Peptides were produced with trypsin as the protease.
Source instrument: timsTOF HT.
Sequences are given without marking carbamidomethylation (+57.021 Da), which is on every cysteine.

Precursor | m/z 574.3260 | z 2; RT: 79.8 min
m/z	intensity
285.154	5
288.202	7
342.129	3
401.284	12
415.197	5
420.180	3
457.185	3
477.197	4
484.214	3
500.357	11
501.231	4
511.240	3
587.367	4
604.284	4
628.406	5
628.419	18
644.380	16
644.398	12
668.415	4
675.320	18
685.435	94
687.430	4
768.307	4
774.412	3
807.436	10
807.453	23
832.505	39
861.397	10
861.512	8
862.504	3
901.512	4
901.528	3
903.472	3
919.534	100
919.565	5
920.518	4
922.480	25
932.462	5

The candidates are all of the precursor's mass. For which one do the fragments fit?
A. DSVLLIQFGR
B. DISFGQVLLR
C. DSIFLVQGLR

It's B: DISFGQVLLR.

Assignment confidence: 0.99
Peak labels:
| m/z | ion |
|---|---|
| 288.202 | y2 |
| 401.284 | y3 |
| 500.357 | y4 |
| 628.419 | y5 |
| 685.435 | y6 |
| 832.505 | y7 |
| 919.534 | y8 |
| 668.415 | y6-NH3 |
| 901.528 | y8-H2O |
| 285.154 | GQV internal |